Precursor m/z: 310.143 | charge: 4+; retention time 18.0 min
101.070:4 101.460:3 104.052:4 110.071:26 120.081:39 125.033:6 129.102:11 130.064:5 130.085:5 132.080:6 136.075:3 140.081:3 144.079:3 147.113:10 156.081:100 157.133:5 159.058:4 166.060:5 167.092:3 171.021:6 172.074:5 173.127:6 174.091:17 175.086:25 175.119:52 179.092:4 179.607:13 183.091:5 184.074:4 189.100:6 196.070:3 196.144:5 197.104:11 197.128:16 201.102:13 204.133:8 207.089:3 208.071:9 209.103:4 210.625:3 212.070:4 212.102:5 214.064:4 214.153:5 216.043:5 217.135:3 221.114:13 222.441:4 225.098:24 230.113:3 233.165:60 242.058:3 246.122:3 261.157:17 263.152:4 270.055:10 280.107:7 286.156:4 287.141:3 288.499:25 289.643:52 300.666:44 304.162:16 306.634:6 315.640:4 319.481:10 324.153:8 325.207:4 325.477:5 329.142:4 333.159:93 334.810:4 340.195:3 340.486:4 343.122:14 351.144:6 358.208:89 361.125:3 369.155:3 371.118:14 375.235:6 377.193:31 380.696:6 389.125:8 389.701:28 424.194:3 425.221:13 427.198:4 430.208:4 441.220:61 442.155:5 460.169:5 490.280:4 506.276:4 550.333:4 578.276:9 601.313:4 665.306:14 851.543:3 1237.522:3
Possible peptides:
  (ac)-WC(cam)ALSHHER (confidence 0.99)
Modified residues: acetylation on the N-terminus and carbamidomethylation on C2
Elemental formula: C53H76N18O15S
Explained intensity: 35%
Backbone bonds with an ion: 7 of 8
From protein: Serotransferrin (TF, P02787)
Residues: 363-371
Species: Homo sapiens
Observed mass: 1236.543 Da
Order not fixed by the main ion series: W1-C2
Labelled peaks: y5^2 at 333.159 | y3 at 441.220 | y1 at 175.119 | y4^2 at 289.643 | y6^2 at 389.701 | imm. H at 110.071 | y2 at 304.162 | y5 at 665.306 | b2-H2O at 371.118 | y3^2 at 221.114 | y7^2 at 425.221 | a1 at 201.102 | y4 at 578.276 | b2 at 389.125 | y5-H2O^2 at 324.153 | y6-H2O^2 at 380.696 | b3-H2O at 442.155 | b3 at 460.169 | y5^3 at 222.441 | y3-NH3 at 424.194

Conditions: Organism of origin: Homo sapiens. Digestion enzyme: trypsin. Fragmentation | HCD.